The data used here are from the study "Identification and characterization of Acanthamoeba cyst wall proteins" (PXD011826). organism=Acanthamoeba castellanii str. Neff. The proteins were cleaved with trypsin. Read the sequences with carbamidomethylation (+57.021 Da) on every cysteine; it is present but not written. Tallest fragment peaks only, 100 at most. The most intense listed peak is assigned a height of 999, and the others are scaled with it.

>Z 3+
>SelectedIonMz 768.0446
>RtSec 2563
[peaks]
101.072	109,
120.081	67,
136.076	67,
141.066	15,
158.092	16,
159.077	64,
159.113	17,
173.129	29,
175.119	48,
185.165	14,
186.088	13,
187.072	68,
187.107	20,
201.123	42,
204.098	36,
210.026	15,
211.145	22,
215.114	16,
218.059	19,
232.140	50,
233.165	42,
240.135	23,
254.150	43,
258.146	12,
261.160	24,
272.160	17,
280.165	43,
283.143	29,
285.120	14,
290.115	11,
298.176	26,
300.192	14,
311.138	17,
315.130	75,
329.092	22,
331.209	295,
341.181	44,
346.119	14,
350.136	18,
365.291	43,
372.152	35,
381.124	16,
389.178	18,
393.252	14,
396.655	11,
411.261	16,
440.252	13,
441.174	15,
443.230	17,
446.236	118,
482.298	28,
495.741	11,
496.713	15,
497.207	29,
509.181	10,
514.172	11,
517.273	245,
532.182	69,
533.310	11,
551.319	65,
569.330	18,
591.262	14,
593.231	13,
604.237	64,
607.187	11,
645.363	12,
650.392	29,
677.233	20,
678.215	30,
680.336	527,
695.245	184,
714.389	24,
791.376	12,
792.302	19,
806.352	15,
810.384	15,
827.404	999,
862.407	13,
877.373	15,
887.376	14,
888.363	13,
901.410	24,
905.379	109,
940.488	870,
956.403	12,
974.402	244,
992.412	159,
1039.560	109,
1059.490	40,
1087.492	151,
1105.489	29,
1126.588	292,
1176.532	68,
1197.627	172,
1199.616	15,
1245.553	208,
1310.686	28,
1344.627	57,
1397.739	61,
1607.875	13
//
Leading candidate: DAQGCYPISIASVIFYADVGR
Assignment confidence: 0.99
Other contenders: none found
Modifications: only the fixed ones; Elemental formula: C103H156N26O32S; Matched intensity: 89%; Bonds covered: 19 of 20; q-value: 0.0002; Precursor neutral mass: 2301.112 Da; Order not fixed by the main ion series: D1-A2
Explained peaks: 101.072 (immonium Q); 120.081 (immonium F); 136.076 (immonium Y); 158.092 (y1-NH3); 159.077 (a2); 159.113 (internal-SV-CO); 173.129 (internal-IS-CO); 175.119 (y1); 186.088 (internal-QG); 187.072 (b2); 187.107 (internal-SV); 201.123 (internal-IS); 211.145 (internal-PI); 215.114 (y2-NH3); 218.059 (internal-GC); 232.140 (y2); 233.165 (internal-IF-CO); 240.135 (internal-ASV-H2O); 254.150 (internal-SIA-H2O); 258.146 (internal-ASV); 261.160 (internal-IF); 272.160 (internal-SIA); 280.165 (internal-PIS-H2O); 283.143 (internal-FY-CO); 298.176 (internal-PIS); 300.192 (internal-SVI); 311.138 (internal-FY); 315.130 (b3); 331.209 (y3); 346.119 (internal-QGC); 350.136 (internal-YAD); 372.152 (b4); 381.124 (internal-GCY); 411.261 (internal-PISI); 446.236 (y4); 482.298 (internal-PISIA); 509.181 (internal-QGCY); 514.172 (b5-H2O); 517.273 (y5); 532.182 (b5); 569.330 (internal-PISIAS); 677.233 (b6-H2O); 678.215 (b6-NH3); 680.336 (y6); 695.245 (b6); 792.302 (b7); 810.384 (y7-NH3); 827.404 (y7); 887.376 (b8-H2O); 888.363 (b8-NH3); 905.379 (b8); 940.488 (y8); 974.402 (b9-H2O); 992.412 (b9); 1039.560 (y9); 1087.492 (b10-H2O); 1105.489 (b10); 1126.588 (y10); 1176.532 (b11); 1197.627 (y11); 1245.553 (b12-H2O); 1344.627 (b13-H2O); 1397.739 (y13); 1607.875 (y15)